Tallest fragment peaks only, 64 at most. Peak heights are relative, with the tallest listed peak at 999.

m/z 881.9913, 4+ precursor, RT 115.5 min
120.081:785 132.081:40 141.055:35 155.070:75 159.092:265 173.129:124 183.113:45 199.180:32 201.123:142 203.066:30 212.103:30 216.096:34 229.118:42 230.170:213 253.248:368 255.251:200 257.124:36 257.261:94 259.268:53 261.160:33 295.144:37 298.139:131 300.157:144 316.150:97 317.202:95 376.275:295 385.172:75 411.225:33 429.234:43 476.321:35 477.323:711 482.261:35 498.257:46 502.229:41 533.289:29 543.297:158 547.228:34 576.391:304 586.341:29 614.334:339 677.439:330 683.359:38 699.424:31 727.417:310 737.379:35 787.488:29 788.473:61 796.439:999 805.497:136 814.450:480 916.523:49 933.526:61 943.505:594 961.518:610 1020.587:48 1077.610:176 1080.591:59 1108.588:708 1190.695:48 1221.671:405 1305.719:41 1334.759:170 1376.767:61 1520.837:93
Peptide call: (tmt)-SPEALSFFLLWSLDSILADLGSQQTVTK(tmt)
Conf.: 0.99
Monoisotopic mass: 3523.9220 Da
Error: +4.0 ppm
Share of listed intensity explained: 89%
Backbone bonds with an ion: 20 of 27
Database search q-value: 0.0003
Annotation: b6-H2O (796.44) | imm. F (120.08) | y2 (477.32) | b8 (1108.59) | b7 (961.52) | b7-H2O (943.51) | b6 (814.45) | b9 (1221.67) | b4 (614.33) | y4 (677.44) | b5 (727.42) | y3 (576.39) | y1 (376.28) | imm. W (159.09) | tag ion (230.17) | y8 (1077.61) | b10 (1334.76) | b3 (543.30) | LAD internal (300.16) | LS internal (201.12) | y5 (805.50) | PEA internal (298.14) | LS-CO internal (173.13) | SLD internal (316.15) | b1 (317.20) | b11 (1520.84) | y11 (1376.77) | y5-NH3 (788.47) | a7 (933.53) | a8 (1080.59) | y6-NH3 (916.52) | y7 (1020.59) | y9 (1190.70) | PEALS internal (498.26) | LS-H2O internal (183.11) | LDSI internal (429.23) | LD internal (229.12) | y10 (1305.72) | WSLD internal (502.23) | FF internal (295.14) | QQ internal (257.12) | SQ internal (216.10) | PEAL internal (411.23) | FL internal (261.16) | a5 (699.42) | DS internal (203.07) | a4 (586.34) | y5-H2O (787.49)

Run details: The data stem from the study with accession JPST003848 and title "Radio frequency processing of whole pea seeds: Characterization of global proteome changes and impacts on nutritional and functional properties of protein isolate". The sample was sourced from Lathyrus oleraceus subsp. oleraceus. Recorded for this sample: material: seed protein isolate. enzyme=trypsin. Measurements were performed with Q Exactive as the instrument.